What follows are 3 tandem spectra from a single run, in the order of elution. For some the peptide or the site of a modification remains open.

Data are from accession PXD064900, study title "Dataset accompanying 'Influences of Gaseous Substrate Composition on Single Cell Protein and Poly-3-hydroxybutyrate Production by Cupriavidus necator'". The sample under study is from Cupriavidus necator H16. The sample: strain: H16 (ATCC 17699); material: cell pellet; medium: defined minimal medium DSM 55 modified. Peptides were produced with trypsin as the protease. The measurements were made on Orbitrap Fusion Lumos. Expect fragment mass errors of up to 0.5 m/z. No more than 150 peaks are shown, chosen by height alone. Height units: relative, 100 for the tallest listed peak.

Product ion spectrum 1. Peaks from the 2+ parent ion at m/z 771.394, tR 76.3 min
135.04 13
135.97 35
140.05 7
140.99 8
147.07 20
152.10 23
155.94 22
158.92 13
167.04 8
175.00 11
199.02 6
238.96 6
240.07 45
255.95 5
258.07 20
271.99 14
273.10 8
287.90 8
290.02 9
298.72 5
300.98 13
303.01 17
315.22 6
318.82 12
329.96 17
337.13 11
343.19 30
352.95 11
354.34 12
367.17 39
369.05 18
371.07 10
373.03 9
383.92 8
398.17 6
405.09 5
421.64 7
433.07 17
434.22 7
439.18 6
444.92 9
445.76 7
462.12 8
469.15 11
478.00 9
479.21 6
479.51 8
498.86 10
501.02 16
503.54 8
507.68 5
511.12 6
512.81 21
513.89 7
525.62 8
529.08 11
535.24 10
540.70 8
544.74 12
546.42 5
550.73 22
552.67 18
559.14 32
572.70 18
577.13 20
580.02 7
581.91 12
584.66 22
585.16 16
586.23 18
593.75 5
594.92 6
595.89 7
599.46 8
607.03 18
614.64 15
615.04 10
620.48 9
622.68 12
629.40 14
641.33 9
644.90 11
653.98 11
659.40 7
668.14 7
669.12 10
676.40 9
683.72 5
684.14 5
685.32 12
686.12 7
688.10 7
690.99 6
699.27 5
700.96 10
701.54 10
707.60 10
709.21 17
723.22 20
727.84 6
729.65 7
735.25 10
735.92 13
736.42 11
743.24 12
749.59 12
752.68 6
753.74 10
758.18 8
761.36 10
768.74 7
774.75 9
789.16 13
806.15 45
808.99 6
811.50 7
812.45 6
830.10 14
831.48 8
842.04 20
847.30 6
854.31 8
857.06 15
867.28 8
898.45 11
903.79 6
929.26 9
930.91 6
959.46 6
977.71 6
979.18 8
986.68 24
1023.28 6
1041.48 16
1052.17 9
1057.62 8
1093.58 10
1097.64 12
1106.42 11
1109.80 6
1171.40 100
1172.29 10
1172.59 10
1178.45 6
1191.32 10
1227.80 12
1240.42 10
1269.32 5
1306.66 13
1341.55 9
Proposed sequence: VSAIPDESPTELQR [uncertain]
Matched peaks: y10 at 1171.40; b3-H2O at 240.07; a4 at 343.19; b3 at 258.07; y2 at 303.01; y6 at 743.24; y1 at 175.00; y10 13C at 1172.29; b4 at 371.07; y8 at 959.46; y3-H2O at 398.17

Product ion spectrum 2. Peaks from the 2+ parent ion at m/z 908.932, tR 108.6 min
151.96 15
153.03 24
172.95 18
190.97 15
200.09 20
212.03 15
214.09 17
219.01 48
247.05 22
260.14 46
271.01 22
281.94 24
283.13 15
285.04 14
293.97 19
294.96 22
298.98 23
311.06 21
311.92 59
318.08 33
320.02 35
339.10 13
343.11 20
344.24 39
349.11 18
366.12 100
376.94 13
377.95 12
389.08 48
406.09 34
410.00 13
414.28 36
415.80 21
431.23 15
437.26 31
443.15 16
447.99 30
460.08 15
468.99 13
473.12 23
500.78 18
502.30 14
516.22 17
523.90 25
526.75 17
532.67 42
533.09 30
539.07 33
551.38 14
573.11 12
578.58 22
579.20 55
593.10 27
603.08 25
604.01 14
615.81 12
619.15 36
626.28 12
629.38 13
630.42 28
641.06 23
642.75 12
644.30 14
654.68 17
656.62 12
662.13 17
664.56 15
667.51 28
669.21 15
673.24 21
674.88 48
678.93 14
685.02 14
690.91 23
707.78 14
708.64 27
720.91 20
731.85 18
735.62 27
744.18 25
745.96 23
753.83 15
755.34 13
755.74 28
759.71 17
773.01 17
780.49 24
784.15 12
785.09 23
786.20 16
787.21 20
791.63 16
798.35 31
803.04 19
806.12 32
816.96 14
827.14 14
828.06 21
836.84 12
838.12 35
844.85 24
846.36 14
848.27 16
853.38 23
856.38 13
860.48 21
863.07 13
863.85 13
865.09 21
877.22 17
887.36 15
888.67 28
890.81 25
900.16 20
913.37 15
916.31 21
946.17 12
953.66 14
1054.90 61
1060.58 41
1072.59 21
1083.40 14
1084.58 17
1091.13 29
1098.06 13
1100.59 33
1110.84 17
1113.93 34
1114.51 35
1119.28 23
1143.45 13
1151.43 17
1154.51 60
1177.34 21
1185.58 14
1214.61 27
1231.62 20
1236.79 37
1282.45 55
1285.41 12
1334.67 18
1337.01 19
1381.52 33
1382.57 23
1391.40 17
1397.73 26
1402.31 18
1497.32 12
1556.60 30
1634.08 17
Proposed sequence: not identified

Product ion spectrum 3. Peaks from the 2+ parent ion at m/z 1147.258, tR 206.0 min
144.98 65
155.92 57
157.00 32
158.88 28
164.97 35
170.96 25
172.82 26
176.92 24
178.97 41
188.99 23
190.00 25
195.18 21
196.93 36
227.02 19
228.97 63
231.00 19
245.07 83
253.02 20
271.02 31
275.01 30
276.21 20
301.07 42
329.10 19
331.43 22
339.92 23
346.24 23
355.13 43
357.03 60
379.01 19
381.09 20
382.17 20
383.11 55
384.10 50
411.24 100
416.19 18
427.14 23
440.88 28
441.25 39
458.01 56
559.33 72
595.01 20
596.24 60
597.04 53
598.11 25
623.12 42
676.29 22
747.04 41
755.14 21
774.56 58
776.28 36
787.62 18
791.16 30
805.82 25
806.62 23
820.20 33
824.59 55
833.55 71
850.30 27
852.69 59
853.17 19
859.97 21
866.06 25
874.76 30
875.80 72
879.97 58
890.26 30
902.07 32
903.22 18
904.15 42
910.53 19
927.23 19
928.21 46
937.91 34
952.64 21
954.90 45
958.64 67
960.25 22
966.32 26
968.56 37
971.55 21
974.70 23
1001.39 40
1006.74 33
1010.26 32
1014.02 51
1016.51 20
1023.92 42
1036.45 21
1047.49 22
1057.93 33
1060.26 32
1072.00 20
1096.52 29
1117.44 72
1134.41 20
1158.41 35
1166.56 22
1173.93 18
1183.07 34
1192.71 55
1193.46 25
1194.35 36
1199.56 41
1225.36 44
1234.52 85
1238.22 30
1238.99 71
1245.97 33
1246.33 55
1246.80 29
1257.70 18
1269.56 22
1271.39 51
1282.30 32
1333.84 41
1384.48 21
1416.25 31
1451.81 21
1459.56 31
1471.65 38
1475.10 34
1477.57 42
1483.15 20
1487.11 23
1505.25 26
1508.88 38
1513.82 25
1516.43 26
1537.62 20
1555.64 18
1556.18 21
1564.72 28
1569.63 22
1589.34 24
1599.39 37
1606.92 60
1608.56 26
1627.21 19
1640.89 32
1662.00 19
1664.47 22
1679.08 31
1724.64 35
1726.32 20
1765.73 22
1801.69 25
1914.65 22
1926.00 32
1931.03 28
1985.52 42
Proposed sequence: unidentified